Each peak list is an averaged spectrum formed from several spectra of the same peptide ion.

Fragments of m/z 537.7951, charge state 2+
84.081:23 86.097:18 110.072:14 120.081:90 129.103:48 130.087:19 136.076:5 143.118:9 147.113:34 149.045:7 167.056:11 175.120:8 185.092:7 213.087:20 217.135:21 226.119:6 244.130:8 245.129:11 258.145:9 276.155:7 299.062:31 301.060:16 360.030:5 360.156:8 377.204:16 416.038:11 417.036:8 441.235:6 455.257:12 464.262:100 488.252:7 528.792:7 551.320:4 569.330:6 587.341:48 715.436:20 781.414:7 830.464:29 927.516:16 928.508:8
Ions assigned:
* 147.113 = y1 +K
* 276.155 = y2 +E
* 377.204 = y3 +T
* 587.341 = y5 +PI
* 715.436 = y6 +K
* 830.464 = y7 +D
* 927.516 = y8 +P
* 464.262 = y8^2+
* 245.129 = b2 +FP
* 360.156 = b3 +D
* 488.252 = b4 +K
* 129.103 = y1-H2O
* 130.087 = y1-NH3
* 258.145 = y2-H2O
* 569.330 = y5-H2O
* 455.257 = y8-H2O^2+
* 217.135 = a2
* 528.792 = p-H2O^2+
* 185.092 = int(PD-CO)
* 213.087 = int(PD)
* 244.130 = int(DK)
* 441.235 = int(PITE)
* 551.320 = int(PDKPI)
* 84.081 = imm(K-NH3)
* 86.097 = imm(L/I)
* 120.081 = imm(F)
* 928.508 = y8 M+1
Match: FPDKPITEK
Assignment confidence: firm
Elemental formula: C50H79N11O15 | Share of listed intensity explained: 81% | Bond coverage: 7 of 8 | Organism: Escherichia coli | Residues whose order the peaks leave open: P5-I6

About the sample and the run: Sample organism: Escherichia coli. Peptides were fragmented with HCD.